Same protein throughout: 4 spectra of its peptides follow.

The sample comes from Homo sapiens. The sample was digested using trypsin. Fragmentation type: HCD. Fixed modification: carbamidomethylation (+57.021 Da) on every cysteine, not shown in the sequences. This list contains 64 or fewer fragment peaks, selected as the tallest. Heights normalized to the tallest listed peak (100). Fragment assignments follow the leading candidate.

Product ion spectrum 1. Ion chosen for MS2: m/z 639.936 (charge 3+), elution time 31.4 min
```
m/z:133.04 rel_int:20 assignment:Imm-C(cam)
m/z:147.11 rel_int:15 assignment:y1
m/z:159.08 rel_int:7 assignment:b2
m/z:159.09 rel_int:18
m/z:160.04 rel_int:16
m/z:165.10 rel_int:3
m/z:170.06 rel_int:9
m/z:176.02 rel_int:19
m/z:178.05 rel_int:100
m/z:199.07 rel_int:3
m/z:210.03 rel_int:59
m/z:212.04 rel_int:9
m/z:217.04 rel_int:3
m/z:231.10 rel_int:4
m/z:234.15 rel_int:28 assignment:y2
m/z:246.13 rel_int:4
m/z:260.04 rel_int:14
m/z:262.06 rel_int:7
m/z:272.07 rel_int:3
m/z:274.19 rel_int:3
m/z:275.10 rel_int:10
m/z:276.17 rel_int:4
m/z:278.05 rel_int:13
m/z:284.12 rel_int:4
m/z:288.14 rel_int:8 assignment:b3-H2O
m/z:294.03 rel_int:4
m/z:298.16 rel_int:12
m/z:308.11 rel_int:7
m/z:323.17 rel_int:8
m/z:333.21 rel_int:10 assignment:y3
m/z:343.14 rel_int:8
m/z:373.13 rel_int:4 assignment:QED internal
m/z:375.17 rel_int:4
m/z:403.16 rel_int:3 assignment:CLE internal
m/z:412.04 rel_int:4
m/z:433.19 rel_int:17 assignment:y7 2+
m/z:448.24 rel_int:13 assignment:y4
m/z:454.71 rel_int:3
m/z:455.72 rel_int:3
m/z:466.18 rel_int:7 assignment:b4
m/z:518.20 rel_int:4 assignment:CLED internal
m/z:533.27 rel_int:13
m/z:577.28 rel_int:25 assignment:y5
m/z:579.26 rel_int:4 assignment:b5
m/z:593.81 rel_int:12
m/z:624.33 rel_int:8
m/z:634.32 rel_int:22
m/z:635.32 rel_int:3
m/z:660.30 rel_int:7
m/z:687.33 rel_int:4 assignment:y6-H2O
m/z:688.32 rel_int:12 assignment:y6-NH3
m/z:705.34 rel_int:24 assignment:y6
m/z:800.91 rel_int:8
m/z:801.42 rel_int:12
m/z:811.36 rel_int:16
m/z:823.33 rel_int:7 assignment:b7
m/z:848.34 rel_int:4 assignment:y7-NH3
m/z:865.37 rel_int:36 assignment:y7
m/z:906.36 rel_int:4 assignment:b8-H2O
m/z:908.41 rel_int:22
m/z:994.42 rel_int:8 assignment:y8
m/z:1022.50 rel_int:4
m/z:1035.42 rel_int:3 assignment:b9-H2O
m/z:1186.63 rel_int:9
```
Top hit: ASFCLEDTECQEDVSK (99%)

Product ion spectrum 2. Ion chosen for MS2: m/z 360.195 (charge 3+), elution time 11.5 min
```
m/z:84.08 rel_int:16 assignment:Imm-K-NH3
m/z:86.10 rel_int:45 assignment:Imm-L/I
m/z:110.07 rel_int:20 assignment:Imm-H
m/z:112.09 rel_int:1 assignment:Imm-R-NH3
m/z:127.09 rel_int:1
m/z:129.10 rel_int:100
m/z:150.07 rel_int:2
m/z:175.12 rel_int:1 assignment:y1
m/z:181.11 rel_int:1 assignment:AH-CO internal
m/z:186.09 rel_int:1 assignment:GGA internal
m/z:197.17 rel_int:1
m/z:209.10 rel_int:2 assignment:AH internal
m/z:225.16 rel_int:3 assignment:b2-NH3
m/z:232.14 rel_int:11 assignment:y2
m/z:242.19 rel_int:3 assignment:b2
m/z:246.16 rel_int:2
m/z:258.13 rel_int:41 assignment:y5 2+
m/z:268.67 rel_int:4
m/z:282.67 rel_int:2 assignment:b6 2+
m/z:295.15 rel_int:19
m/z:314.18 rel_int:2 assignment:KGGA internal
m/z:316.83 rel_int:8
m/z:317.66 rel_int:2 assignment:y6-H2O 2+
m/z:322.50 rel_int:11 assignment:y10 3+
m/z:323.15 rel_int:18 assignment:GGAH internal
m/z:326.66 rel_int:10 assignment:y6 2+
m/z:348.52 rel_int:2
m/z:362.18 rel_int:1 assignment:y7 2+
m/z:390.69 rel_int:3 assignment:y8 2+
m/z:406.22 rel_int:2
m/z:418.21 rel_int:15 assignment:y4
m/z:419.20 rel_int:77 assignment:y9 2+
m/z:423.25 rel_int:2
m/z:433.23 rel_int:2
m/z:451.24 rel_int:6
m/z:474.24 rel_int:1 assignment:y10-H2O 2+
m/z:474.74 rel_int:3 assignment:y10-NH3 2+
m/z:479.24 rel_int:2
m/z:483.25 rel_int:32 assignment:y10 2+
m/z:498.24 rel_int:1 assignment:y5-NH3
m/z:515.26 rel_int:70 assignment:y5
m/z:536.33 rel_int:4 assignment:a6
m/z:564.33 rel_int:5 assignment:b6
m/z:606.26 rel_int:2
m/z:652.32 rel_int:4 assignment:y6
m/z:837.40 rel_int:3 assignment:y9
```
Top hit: LKGGAHPGEGR (99%)

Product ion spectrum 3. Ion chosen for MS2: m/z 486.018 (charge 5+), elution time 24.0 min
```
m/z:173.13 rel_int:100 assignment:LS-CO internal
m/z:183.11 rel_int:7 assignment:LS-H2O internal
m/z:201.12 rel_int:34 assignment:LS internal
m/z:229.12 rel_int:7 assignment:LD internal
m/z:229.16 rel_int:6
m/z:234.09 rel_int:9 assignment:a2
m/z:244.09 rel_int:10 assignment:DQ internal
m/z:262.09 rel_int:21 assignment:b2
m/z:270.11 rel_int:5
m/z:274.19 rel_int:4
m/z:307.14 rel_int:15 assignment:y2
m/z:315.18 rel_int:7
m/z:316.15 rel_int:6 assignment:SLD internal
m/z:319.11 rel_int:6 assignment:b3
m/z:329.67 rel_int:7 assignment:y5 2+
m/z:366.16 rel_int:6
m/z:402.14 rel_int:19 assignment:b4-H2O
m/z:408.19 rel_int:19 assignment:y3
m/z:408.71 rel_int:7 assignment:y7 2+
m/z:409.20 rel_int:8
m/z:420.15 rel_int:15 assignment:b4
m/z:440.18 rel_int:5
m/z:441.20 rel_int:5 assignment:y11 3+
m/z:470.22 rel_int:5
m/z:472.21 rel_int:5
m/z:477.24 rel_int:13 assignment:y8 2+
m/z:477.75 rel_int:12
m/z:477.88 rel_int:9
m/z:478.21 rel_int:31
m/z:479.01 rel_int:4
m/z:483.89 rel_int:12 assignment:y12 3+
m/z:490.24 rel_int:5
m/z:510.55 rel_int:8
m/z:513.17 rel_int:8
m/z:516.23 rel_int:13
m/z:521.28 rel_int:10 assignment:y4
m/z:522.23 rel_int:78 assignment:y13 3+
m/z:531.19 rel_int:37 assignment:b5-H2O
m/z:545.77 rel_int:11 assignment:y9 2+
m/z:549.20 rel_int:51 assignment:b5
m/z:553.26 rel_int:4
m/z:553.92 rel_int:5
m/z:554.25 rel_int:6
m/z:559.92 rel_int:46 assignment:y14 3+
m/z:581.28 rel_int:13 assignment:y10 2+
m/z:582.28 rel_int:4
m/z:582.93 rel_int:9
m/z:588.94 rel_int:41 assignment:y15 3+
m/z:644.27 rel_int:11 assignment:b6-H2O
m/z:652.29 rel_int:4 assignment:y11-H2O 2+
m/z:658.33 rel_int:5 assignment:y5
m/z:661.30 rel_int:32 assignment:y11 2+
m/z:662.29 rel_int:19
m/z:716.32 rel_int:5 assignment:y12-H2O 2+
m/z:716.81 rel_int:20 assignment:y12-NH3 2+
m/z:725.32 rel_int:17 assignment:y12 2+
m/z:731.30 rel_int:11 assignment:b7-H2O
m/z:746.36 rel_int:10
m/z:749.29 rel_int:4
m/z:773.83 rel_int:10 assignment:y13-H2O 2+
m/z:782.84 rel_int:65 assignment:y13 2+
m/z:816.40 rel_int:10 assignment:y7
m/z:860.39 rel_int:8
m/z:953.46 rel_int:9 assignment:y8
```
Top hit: CTGTELSLDQCAHHGTHITCK (99%)

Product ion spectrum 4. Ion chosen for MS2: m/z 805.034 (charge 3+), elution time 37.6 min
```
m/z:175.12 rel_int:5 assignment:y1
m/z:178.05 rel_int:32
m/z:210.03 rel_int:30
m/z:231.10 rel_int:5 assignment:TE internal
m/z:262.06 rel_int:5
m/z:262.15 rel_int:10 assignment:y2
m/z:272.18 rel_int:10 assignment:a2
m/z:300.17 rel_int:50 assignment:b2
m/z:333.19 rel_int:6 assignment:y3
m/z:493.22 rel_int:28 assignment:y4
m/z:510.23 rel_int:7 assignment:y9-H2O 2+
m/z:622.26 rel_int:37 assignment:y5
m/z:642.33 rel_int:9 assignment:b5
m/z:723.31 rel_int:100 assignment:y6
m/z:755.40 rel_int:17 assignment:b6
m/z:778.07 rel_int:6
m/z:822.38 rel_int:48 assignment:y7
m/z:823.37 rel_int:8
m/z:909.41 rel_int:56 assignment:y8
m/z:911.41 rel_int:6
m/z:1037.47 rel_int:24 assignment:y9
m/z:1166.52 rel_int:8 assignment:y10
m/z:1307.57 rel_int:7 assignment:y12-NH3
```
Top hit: IWLDNLSCSGTEQSVTECASR (99%)

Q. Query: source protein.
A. Lysyl oxidase homolog 3 (LOXL3, P58215).

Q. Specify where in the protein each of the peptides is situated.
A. IWLDNLSCSGTEQSVTECASR (107-127), LKGGAHPGEGR (309-319), CTGTELSLDQCAHHGTHITCK (492-512), ASFCLEDTECQEDVSK (635-650).

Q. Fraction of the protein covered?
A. Sequence coverage is 9% (69 of 753 residues).